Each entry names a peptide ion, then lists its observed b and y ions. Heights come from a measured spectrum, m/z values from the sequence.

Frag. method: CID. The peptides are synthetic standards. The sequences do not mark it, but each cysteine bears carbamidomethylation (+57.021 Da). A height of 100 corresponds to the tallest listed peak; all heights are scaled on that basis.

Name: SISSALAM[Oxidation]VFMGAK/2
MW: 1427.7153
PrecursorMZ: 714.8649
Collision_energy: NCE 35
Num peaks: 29
201.123 1 b2
218.150 1 y2
275.171 19 y3
288.155 9 b3
375.187 2 b4
400.196 3 y7(2+)
406.212 38 y4
435.714 3 y8(2+)
446.225 6 b5
492.256 4 y9(2+)
553.280 24 y5
559.309 12 b6
571.291 6 y11(2+)
614.807 18 y12(2+)
630.346 13 b7
652.349 19 y6
671.349 13 y13(2+)
777.381 6 b8
799.384 45 y7
870.421 100 y8
876.450 10 b9
983.505 48 y9
1023.518 13 b10
1054.542 11 y10
1141.574 9 y11
1154.558 20 b11
1211.580 5 b12
1228.606 18 y12
1282.617 38 b13

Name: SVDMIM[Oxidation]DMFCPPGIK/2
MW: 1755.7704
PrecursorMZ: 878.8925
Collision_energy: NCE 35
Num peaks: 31
260.197 1 y2
302.135 4 b3
317.218 1 y3
409.715 1 y7(2+)
414.271 9 y4
433.175 4 b4
475.235 1 y8(2+)
511.324 100 y5
546.259 5 b5
606.267 2 y10(2+)
662.809 4 y11(2+)
671.354 50 y6
693.295 4 b6
728.329 7 y12(2+)
785.842 17 y13(2+)
808.322 5 b7
818.423 30 y7
835.376 3 y14(2+)
939.362 10 b8
949.463 12 y8
1064.490 25 y9
1086.430 17 b9
1211.526 44 y10
1246.461 69 b10
1324.610 12 y11
1343.514 3 b11
1440.567 2 b12
1455.650 2 y12
1497.588 3 b13
1570.677 2 y13
1610.672 13 b14

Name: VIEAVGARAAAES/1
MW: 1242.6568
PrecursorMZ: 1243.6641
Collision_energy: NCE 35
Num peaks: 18
377.167 1 y4
413.239 1 b4
448.204 1 y5
512.308 1 b5
569.329 1 b6
604.305 1 y6
640.366 2 b7
675.342 2 y7
732.363 2 y8
796.468 12 b8
831.432 2 y9
867.505 4 b9
902.469 48 y10
938.542 3 b10
1009.579 9 b11
1031.512 2 y11
1138.621 100 b12
1144.596 1 y12

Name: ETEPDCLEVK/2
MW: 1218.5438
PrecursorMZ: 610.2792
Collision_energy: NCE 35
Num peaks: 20
231.098 1 b2
246.181 10 y2
360.140 5 b3
375.224 9 y3
382.186 1 y6(2+)
430.713 100 y7(2+)
457.193 1 b4
488.308 10 y4
495.234 6 y8(2+)
545.758 1 y9(2+)
572.220 1 b5
648.339 7 y5
732.250 1 b6
763.365 4 y6
845.335 1 b7
860.418 75 y7
974.377 2 b8
989.461 7 y8
1073.446 2 b9
1090.509 1 y9

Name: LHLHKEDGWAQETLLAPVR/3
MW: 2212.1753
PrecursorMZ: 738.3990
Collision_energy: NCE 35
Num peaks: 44
251.150 8 b2
274.187 2 y2
278.184 3 y5(2+)
315.198 4 b5(2+)
334.726 1 y6(2+)
364.234 9 b3
371.240 21 y3
385.250 3 y7(2+)
437.233 5 b7(2+)
442.277 36 y4
465.743 5 b8(2+)
501.293 8 b4
513.801 6 y9(2+)
549.319 13 y10(2+)
555.361 58 y5
558.783 16 b9(2+)
594.301 23 b10(2+)
629.388 11 b5
658.331 52 b11(2+)
668.445 33 y6
722.852 95 b12(2+)
758.431 7 b6
769.493 36 y7
773.376 33 b13(2+)
792.904 1 y14(2+)
829.918 45 b14(2+)
856.952 14 y15(2+)
873.458 14 b7
886.460 100 b15(2+)
898.536 28 y8
921.979 36 b16(2+)
925.481 28 y16(2+)
930.479 24 b8
970.505 8 b17(2+)
1026.594 17 y9
1050.553 5 y18(2+)
1097.631 9 y10
1116.558 4 b9
1187.596 11 b10
1283.711 4 y11
1340.732 4 y12
1444.697 1 b12
1545.745 1 b13
1658.828 1 b14

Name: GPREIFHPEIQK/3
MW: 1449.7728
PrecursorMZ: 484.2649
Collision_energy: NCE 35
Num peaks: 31
147.113 4 y1
155.081 1 b2
156.095 1 b3(2+)
259.153 1 y4(2+)
275.171 2 y2
277.158 1 b5(2+)
307.679 37 y5(2+)
311.183 1 b3
350.692 1 b6(2+)
376.208 8 y6(2+)
388.255 9 y3
419.222 84 b7(2+)
440.225 6 b4
449.743 2 y7(2+)
467.748 4 b8(2+)
506.285 5 y8(2+)
517.298 5 y4
532.270 27 b9(2+)
553.309 3 b5
570.806 1 y9(2+)
588.812 41 b10(2+)
614.351 100 y5
648.857 1 y10(2+)
652.841 66 b11(2+)
697.383 1 y11(2+)
700.378 26 b6
751.410 3 y6
837.437 31 b7
898.478 1 y7
1063.532 1 b9
1176.616 1 b10